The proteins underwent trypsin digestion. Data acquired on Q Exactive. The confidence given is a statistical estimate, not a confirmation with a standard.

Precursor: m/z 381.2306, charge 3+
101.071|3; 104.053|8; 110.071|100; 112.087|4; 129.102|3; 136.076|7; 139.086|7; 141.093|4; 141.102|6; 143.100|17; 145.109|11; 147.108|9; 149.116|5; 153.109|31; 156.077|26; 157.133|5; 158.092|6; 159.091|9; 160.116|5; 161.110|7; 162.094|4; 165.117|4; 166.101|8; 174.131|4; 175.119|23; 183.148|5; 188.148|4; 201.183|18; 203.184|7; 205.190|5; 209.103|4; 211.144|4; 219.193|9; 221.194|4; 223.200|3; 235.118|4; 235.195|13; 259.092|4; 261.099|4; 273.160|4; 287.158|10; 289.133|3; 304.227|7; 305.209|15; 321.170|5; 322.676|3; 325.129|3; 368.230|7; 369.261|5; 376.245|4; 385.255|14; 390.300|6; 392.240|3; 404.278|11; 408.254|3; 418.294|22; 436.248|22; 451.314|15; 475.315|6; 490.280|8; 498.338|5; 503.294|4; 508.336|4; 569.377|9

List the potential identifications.
(+304.21)-MHAIPLR [confident, 98%]

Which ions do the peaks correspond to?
{"y1+": 175.119, "y3+": 385.255, "y4+": 498.338, "y5+": 569.377, "b1+": 436.248, "b2++": 287.158, "b3++": 322.676, "y1-NH3+": 158.092, "y3-NH3+": 368.230, "a1+": 408.254, "M immonium": 104.053, "H immonium": 110.071, "R-NH3 immonium": 112.087, "cleaved tag": 305.209}

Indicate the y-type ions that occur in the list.
y1, y3, y4 and y5.

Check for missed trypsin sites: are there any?
No missed sites.

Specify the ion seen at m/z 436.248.
m/z 436.248, ion b1+, the first residue (M), charge 1+.